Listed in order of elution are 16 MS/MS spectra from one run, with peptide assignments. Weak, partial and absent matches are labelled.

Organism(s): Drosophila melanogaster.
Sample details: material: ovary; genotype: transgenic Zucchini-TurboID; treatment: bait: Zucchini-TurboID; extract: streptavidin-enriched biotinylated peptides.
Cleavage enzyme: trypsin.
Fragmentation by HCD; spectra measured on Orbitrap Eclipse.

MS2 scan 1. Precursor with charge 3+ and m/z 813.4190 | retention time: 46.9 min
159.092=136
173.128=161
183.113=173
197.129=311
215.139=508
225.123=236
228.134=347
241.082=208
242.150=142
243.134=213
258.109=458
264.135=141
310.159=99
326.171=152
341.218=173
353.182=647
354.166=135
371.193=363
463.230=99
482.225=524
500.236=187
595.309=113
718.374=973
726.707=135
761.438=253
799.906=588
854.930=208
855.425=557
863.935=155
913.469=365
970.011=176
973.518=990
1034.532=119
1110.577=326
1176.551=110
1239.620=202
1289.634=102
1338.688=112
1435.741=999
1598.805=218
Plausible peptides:
1. ELQELVQYPVEHPDK[Biotin]FLK - medium
2. ELQELVQYPVEHPDKFLK[Biotin] - very low
Annotation under the best match:
m/z 197.129: internal-PV
m/z 215.139: a2
m/z 225.123: b2-H2O
m/z 228.134: internal-VQ
m/z 242.150: internal-LQ
m/z 243.134: b2
m/z 258.109: internal-QE
m/z 326.171: internal-PVE
m/z 341.218: internal-LVQ
m/z 353.182: b3-H2O
m/z 354.166: b3-NH3
m/z 371.193: b3
m/z 463.230: internal-PVEH
m/z 482.225: b4-H2O
m/z 500.236: b4
m/z 595.309: b5-H2O
m/z 718.374: y10^2+
m/z 761.438: y4
m/z 799.906: y11^2+
m/z 854.930: y12-H2O^2+
m/z 855.425: y12-NH3^2+
m/z 863.935: y12^2+
m/z 913.469: y13^2+
m/z 970.011: y14^2+
m/z 973.518: y6
m/z 1034.532: y15^2+
m/z 1110.577: y7
m/z 1239.620: y8
m/z 1338.688: y9
m/z 1435.741: y10
m/z 1598.805: y11

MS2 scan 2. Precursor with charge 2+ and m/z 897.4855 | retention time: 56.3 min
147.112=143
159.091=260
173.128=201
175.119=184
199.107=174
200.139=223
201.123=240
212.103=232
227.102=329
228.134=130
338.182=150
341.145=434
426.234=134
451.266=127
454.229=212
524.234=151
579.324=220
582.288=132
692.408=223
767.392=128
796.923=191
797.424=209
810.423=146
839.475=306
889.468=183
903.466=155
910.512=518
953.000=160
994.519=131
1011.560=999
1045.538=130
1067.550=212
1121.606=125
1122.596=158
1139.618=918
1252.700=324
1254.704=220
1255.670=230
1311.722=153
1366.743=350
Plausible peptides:
1. LSPENLQTAFIQIYR as its M+1 isotope - high
Bonds covered: 12 of 14
Annotation:
m/z 173.128: a2
m/z 175.119: y1
m/z 199.107: internal-PE-CO
m/z 200.139: internal-NL-CO
m/z 201.123: b2
m/z 227.102: internal-PE
m/z 228.134: internal-NL
m/z 338.182: y2
m/z 341.145: internal-PEN
m/z 451.266: y3
m/z 454.229: internal-PENL
m/z 524.234: b5-NH3
m/z 579.324: y4
m/z 582.288: internal-PENLQ
m/z 692.408: y5
m/z 796.923: y13^2+
m/z 797.424: y13^2+ 13C
m/z 839.475: y6
m/z 910.512: y7
m/z 1011.560: y8
m/z 1121.606: y9-H2O
m/z 1122.596: y9-NH3
m/z 1139.618: y9
m/z 1252.700: y10
m/z 1366.743: y11

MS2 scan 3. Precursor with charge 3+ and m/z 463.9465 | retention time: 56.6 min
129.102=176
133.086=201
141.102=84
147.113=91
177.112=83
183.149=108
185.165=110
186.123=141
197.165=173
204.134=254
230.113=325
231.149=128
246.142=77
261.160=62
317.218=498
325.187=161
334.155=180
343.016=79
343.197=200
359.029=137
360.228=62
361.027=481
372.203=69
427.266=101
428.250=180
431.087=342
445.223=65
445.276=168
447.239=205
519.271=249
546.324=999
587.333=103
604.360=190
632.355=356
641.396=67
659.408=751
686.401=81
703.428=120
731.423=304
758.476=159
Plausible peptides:
1. [Carbamidomethyl]-KWFLVITQLGK - medium
2. K[Carbamidomethyl]WFLVITQLGK - very low
Protein's organism: Drosophila melanogaster
Annotation under the best match:
m/z 129.102: y1-H2O
m/z 147.113: y1
m/z 186.123: b1
m/z 204.134: y2
m/z 230.113: internal-TQ
m/z 261.160: internal-FL
m/z 317.218: y3
m/z 325.187: internal-ITQ-H2O
m/z 334.155: internal-WF
m/z 343.197: internal-ITQ
m/z 360.228: internal-FLV
m/z 372.203: b2
m/z 427.266: y4-H2O
m/z 428.250: y4-NH3
m/z 445.276: y4
m/z 447.239: internal-WFL
m/z 519.271: b3
m/z 546.324: y5
m/z 604.360: a4
m/z 632.355: b4
m/z 641.396: y6-H2O
m/z 659.408: y6
m/z 703.428: a5
m/z 731.423: b5
m/z 758.476: y7

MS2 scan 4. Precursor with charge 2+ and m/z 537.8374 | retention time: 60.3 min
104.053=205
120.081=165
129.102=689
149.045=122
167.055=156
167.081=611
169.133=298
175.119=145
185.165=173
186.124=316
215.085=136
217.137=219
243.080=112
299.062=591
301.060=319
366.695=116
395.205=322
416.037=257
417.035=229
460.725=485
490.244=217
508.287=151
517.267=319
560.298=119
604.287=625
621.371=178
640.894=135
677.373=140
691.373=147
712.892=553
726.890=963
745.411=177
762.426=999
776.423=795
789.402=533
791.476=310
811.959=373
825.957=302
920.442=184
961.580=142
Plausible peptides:
1. LGLGLLYLGR - fairly high
Bonds covered: 5 of 9
Protein's organism: Drosophila melanogaster
Annotation:
m/z 175.119: y1
m/z 508.287: y4
m/z 621.371: y5
m/z 791.476: y7
m/z 961.580: y9

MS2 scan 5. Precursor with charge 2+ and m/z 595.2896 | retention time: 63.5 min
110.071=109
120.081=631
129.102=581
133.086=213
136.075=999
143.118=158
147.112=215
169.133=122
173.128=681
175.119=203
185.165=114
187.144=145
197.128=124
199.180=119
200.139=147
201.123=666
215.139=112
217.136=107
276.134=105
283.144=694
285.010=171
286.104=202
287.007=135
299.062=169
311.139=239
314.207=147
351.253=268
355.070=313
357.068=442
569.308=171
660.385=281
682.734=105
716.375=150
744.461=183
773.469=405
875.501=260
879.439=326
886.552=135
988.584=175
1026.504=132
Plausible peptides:
1. YFYFFQFK - fairly high
Bonds covered: 5 of 7
Protein's organism: Drosophila melanogaster
Annotation:
m/z 120.081: immonium F
m/z 129.102: y1-H2O
m/z 136.075: immonium Y
m/z 147.112: y1
m/z 283.144: a2
m/z 311.139: b2
m/z 569.308: y4
m/z 716.375: y5
m/z 879.439: y6
m/z 1026.504: y7

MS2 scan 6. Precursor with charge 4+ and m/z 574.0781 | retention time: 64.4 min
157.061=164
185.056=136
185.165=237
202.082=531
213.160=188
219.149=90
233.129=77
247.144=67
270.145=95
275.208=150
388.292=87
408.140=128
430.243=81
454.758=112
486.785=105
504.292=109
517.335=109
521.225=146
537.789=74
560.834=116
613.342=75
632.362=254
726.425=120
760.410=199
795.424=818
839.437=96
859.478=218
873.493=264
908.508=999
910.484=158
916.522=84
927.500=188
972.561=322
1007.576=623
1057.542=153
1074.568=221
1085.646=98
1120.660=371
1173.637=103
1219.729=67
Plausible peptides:
1. VTPYLALARTFQVIEETKGR as its M+1 isotope - low
Annotation:
m/z 916.522: y16^2+

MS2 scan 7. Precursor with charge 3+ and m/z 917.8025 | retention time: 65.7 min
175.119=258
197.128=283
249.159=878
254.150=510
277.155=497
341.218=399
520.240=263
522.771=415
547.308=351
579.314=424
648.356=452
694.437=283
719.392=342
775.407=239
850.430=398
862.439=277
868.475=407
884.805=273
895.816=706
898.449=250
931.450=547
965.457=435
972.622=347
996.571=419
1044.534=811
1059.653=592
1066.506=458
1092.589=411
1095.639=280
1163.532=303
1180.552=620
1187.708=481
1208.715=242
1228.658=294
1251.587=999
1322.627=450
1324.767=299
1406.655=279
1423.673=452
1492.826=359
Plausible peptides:
1. YIENPNSIILAVTAANTDMATSEALK as its M+1 isotope - high
Bonds covered: 15 of 25
Protein's organism: Drosophila melanogaster
Annotation:
m/z 249.159: a2
m/z 277.155: b2
m/z 520.240: b4
m/z 547.308: y5
m/z 648.356: y6
m/z 719.392: y7
m/z 850.430: y8
m/z 931.450: b8
m/z 965.457: y9
m/z 1044.534: b9
m/z 1066.506: y10
m/z 1163.532: y11-NH3
m/z 1180.552: y11
m/z 1228.658: b11
m/z 1251.587: y12
m/z 1322.627: y13
m/z 1406.655: y14-NH3
m/z 1423.673: y14

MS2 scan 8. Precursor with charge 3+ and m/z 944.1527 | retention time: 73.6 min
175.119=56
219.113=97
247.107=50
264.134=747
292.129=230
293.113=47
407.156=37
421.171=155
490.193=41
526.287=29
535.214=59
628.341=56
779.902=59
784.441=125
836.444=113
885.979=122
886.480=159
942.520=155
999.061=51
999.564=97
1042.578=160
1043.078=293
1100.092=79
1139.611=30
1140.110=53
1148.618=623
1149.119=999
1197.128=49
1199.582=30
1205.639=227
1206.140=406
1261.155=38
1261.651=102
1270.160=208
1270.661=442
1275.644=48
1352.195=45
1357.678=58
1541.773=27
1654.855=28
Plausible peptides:
1. [Carbamidomethyl]-AYENPDSLLVLTQIVMSDRPVQER - medium
Annotation:
m/z 175.119: y1
m/z 264.134: a2
m/z 292.129: b2
m/z 293.113: internal-YE
m/z 407.156: internal-YEN
m/z 421.171: b3
m/z 526.287: internal-PDSLL
m/z 535.214: b4
m/z 628.341: y5
m/z 779.902: y13^2+
m/z 784.441: y6
m/z 836.444: y14^2+
m/z 885.979: y15^2+
m/z 886.480: y15^2+ 13C
m/z 942.520: y16^2+
m/z 999.061: y17^2+
m/z 999.564: y17^2+ 13C
m/z 1042.578: y18^2+
m/z 1043.078: y18^2+ 13C
m/z 1100.092: y19^2+
m/z 1139.611: y20-H2O^2+
m/z 1140.110: y20-NH3^2+
m/z 1148.618: y20^2+
m/z 1149.119: y20^2+ 13C
m/z 1197.128: y21-NH3^2+
m/z 1199.582: y10-NH3
m/z 1205.639: y21^2+
m/z 1206.140: y21^2+ 13C
m/z 1261.155: y22-H2O^2+
m/z 1261.651: y22-NH3^2+
m/z 1270.160: y22^2+
m/z 1270.661: y22^2+ 13C
m/z 1541.773: y13-NH3
m/z 1654.855: y14-NH3

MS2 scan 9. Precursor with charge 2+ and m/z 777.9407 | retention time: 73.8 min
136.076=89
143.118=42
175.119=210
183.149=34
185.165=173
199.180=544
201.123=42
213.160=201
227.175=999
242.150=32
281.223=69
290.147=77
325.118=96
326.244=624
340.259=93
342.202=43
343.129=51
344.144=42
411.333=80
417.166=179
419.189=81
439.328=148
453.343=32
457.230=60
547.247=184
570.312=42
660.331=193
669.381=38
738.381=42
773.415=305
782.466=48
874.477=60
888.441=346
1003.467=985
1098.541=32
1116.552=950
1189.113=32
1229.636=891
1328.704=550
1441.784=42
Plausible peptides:
1. ILVLLDDLLQEDR - high
Bonds covered: 12 of 12
Protein's organism: Drosophila melanogaster
Annotation:
m/z 175.119: y1
m/z 185.165: internal-LV-CO
m/z 199.180: a2
m/z 213.160: internal-LV
m/z 227.175: b2
m/z 242.150: internal-LQ
m/z 290.147: y2
m/z 326.244: b3
m/z 342.202: internal-LLD
m/z 344.144: internal-LDD
m/z 411.333: a4
m/z 419.189: y3
m/z 439.328: b4
m/z 457.230: internal-LLDD
m/z 547.247: y4
m/z 660.331: y5
m/z 773.415: y6
m/z 782.466: b7
m/z 888.441: y7
m/z 1003.467: y8
m/z 1098.541: y9-H2O
m/z 1116.552: y9
m/z 1229.636: y10
m/z 1328.704: y11
m/z 1441.784: y12

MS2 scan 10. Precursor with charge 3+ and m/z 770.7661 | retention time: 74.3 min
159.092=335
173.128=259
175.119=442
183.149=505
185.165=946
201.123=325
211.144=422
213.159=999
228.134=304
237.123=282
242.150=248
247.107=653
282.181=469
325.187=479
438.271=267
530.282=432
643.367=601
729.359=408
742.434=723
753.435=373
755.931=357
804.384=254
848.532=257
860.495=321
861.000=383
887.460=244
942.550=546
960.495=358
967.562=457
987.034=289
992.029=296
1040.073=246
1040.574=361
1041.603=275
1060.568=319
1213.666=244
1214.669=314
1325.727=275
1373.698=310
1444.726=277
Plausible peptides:
1. IVLPINLTAC[Carbamidomethyl]GDVTVVLFHAR as its M+2 isotope - fairly high
2. IVLPIN[Deamidated]LTAC[Carbamidomethyl]GDVTVVLFHAR as its M+1 isotope - very low
Bonds covered: 10 of 20
Protein's organism: Drosophila melanogaster
Annotation under the best match:
m/z 175.119: y1
m/z 185.165: a2
m/z 213.159: b2
m/z 325.187: internal-PIN
m/z 438.271: internal-LPIN
m/z 530.282: y4
m/z 643.367: y5
m/z 742.434: y6
m/z 942.550: y8
m/z 992.029: y18^2+
m/z 1213.666: y11
m/z 1214.669: y11 13C
m/z 1373.698: y12
m/z 1444.726: y13

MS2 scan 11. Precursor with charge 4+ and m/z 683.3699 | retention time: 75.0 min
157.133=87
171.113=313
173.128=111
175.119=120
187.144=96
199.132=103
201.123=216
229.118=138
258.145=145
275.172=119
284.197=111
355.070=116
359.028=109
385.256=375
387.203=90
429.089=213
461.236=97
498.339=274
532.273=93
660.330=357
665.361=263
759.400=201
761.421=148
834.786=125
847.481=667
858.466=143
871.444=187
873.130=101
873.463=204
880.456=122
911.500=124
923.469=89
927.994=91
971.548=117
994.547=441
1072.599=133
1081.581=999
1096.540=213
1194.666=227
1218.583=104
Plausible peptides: no confident match

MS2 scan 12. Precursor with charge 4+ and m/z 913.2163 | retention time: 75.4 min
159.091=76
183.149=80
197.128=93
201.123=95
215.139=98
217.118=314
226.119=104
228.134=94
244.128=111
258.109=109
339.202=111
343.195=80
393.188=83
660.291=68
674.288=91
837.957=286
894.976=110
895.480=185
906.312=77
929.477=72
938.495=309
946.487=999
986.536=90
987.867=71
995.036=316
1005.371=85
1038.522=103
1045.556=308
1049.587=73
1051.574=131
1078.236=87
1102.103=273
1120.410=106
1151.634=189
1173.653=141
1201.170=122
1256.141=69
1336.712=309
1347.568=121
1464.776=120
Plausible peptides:
1. AGEC[Carbamidomethyl]TEEEVDKVVTIISNPLQYKVPNWFLNR as its M+1 isotope - high
Bonds covered: 17 of 30
Annotation:
m/z 159.091: immonium W
m/z 197.128: internal-VP
m/z 201.123: internal-VT
m/z 215.139: internal-TI
m/z 228.134: internal-LN
m/z 244.128: internal-DK
m/z 258.109: b3
m/z 339.202: internal-PLQ
m/z 343.195: internal-VDK
m/z 674.288: b12^2+
m/z 837.957: y13^2+
m/z 894.976: y14^2+
m/z 895.480: y14^2+ 13C
m/z 906.312: b8
m/z 938.495: y15^2+
m/z 946.487: y7
m/z 995.036: y16^2+
m/z 1005.371: b9
m/z 1045.556: y8
m/z 1051.574: y17^2+
m/z 1102.103: y18^2+
m/z 1120.410: b10
m/z 1151.634: y19^2+
m/z 1173.653: y9
m/z 1201.170: y20^2+
m/z 1336.712: y10
m/z 1347.568: b12
m/z 1464.776: y11

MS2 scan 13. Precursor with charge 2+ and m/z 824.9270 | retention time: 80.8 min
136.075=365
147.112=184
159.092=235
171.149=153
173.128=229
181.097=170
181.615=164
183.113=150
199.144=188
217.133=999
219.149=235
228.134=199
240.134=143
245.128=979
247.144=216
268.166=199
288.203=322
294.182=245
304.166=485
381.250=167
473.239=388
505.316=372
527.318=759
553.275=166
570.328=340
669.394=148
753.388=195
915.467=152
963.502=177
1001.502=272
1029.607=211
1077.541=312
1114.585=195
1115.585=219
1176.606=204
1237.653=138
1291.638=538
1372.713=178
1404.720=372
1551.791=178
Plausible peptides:
1. PFIDVNYMVYLFK - high
Bonds covered: 10 of 12
Annotation:
m/z 136.075: immonium Y
m/z 147.112: y1
m/z 217.133: a2
m/z 245.128: b2
m/z 294.182: y2
m/z 473.239: b4
m/z 570.328: y4
m/z 669.394: y5
m/z 963.502: y7
m/z 1077.541: y8
m/z 1176.606: y9
m/z 1291.638: y10
m/z 1404.720: y11
m/z 1551.791: y12

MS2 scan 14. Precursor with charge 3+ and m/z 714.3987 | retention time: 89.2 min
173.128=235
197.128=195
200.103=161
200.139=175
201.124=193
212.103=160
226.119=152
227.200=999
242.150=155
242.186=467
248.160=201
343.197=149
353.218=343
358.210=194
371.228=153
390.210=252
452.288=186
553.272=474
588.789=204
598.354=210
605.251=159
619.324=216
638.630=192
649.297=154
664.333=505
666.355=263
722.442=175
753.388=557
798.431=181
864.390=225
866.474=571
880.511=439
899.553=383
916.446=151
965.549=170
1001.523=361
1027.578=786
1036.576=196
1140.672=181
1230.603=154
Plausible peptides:
1. [Carbamidomethyl]-IVTVSGTTNAIFSAFTLITK - low
Annotation:
m/z 242.186: a2
m/z 248.160: y2
m/z 353.218: b3-H2O
m/z 371.228: b3
m/z 452.288: b4-H2O
m/z 722.442: y6
m/z 798.431: b8-H2O
m/z 880.511: y8
m/z 1001.523: b10
m/z 1027.578: y9
m/z 1140.672: y10

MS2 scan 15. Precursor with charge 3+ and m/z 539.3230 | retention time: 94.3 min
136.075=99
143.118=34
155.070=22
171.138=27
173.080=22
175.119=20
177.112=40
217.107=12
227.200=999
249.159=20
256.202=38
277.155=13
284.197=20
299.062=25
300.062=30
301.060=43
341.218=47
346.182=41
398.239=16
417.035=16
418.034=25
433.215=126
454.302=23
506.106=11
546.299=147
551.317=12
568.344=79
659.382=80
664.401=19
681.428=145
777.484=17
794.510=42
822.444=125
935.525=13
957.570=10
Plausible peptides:
1. [Carbamidomethyl]-LLGLNLLYLLSGNR - medium
Annotation:
m/z 136.075: immonium Y
m/z 143.118: a1
m/z 175.119: y1
m/z 249.159: internal-LY-CO
m/z 256.202: a2
m/z 277.155: internal-LY
m/z 284.197: b2
m/z 341.218: b3
m/z 346.182: y3
m/z 398.239: internal-LGLN
m/z 433.215: y4
m/z 454.302: b4
m/z 546.299: y5
m/z 551.317: b5-NH3
m/z 568.344: b5
m/z 659.382: y6
m/z 664.401: b6-NH3
m/z 681.428: b6
m/z 777.484: b7-NH3
m/z 794.510: b7
m/z 822.444: y7
m/z 935.525: y8
m/z 957.570: b8

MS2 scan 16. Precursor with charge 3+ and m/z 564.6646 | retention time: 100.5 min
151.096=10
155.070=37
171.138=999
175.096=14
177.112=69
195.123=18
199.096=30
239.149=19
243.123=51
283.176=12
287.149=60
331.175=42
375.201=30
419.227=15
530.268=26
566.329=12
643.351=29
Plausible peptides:
1. NPLQILVSAIINSGPR - low
Annotation:
m/z 530.268: y5
m/z 566.329: b5
m/z 643.351: y6